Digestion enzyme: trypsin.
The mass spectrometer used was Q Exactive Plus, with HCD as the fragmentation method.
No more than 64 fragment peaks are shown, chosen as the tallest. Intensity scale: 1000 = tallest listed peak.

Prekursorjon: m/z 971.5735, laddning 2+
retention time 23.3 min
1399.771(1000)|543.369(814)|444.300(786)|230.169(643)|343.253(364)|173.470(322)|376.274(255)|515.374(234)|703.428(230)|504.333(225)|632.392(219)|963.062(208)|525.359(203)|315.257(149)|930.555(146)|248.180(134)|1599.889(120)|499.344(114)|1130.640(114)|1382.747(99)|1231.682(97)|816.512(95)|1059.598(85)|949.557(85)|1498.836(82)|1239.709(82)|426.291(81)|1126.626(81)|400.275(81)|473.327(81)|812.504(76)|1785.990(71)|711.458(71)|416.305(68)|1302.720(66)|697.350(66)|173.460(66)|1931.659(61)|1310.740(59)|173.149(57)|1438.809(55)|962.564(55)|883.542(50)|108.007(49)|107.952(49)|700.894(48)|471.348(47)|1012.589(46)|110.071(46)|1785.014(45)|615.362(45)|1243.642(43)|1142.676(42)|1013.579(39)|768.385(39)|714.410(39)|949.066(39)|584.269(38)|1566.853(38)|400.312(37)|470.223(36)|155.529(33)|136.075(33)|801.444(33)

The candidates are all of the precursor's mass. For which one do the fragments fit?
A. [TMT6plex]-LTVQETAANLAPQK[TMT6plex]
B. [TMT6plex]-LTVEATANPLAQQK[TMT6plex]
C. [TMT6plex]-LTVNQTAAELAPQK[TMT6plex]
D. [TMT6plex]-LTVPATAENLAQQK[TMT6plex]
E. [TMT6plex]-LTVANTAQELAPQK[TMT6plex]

D = [TMT6plex]-LTVPATAENLAQQK[TMT6plex]. Matched b and y ions by option: 11 for A, 16 for B, 10 for C, 25 for D and 10 for E.

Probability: 99%
Fragment ions: 230.169: whole tag | 315.257: a1 | 343.253: b1 | 376.274: y1 | 416.305: a2 | 426.291: b2-H2O | 444.300: b2 | 470.223: internal-PATAE | 504.333: y2 | 515.374: a3 | 525.359: b3-H2O | 543.369: b3 | 584.269: internal-PATAEN | 615.362: y3-NH3 | 632.392: y3 | 703.428: y4 | 711.458: b5 | 812.504: b6 | 816.512: y5 | 883.542: b7 | 930.555: y6 | 962.564: prec-H2O²⁺ | 963.062: prec-NH3²⁺ | 1012.589: b8 | 1059.598: y7 | 1126.626: b9 | 1130.640: y8 | 1231.682: y9 | 1239.709: b10 | 1302.720: y10 | 1310.740: b11 | 1382.747: y11-NH3 | 1399.771: y11 | 1438.809: b12 | 1498.836: y12 | 1566.853: b13 | 1599.889: y13